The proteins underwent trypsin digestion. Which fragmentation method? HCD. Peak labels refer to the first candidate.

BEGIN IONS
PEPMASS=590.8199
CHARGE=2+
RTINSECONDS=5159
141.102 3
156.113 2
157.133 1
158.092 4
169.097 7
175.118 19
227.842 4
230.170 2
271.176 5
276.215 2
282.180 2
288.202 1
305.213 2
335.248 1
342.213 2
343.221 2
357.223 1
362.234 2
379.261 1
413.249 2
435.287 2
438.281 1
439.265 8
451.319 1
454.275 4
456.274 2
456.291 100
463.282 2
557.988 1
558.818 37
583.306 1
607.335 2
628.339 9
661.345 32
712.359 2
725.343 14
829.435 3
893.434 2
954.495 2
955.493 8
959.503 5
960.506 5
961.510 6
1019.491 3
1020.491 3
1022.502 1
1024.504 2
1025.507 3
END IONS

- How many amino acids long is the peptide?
  8 residues long.

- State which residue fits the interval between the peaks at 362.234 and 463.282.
  Measured gap 101.048 versus residue mass 101.048: a match to threonine (T).

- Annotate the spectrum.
  int(PA-CO) 141.102
y1-NH3 158.092
int(PA) 169.097
y1 175.118
y2-NH3 271.176
int(PAL) 282.180
y2 288.202
cleaved tag 305.213
y3-NH3 342.213
b1 362.234
a2 435.287
y4-H2O 438.281
y4-NH3 439.265
y4 456.291
b2 463.282
parent-CH4SO^2 558.818
b4-CH4SO 661.345
b4 725.343
b6-CH4SO 829.435
b6 893.434

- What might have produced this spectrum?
  (tmtpro)-GTM(ox)DPALR (0.99)

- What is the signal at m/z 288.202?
  m/z 288.202 is due to y2, that is, the last 2 residues (LR), charge 1+.

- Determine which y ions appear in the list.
  y1, y2 and y4.

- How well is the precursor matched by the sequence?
  The m/z calculates to 590.8194, so the error is +0.8 ppm.

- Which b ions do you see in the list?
  b1, b2, b4 and b6.